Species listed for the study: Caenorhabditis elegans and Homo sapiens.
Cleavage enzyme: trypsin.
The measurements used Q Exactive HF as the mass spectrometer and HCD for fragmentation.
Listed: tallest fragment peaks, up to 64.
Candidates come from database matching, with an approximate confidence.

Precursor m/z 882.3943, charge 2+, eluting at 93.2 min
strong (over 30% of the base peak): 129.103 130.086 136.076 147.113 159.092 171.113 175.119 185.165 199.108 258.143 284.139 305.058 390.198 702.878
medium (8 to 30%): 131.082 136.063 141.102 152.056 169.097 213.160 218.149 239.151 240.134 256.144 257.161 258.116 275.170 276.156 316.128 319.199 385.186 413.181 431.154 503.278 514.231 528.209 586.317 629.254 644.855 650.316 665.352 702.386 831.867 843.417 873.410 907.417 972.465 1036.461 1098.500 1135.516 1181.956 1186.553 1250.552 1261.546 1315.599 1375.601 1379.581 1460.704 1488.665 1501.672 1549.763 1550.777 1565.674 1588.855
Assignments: 147.11 [y1 +K], 276.16 [y2 +E], 390.20 [y3 +N], 503.28 [y4 +I], 650.32 [y5 +M(ox)], 907.42 [y7 +QE], 1036.46 [y8 +E], 1135.52 [y9 +V], 1250.55 [y10 +D], 1379.58 [y11 +E], 1565.67 [y12 +W], 831.87 [y13^2+ +P], 199.11 [b2 +TP], 385.19 [b3 +W], 514.23 [b4 +E], 629.25 [b5 +D], 129.10 [y1-H2O], 130.09 [y1-NH3], 258.14 [y2-H2O], 586.32 [y5-CH4SO], 843.42 [y7-CH4SO], 972.47 [y8-CH4SO], 1186.55 [y10-CH4SO], 1315.60 [y11-CH4SO], 1501.67 [y12-CH4SO], 171.11 [a2], 256.14 [int(PW-CO)], 284.14 [int(PW)], 316.13 [int(WE)], 413.18 [int(PWE)], 431.15 [int(WED)], 528.21 [int(PWED)], 159.09 [W immonium]
Candidates:
1) TPWEDVEQEM(ox)INEK (high)
Chemical formula: C75H114N18O29S
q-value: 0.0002
From protein: Histidine--tRNA ligase (hars-1, P34183)
Residues: 251-264
Precursor neutral mass: 1762.774 Da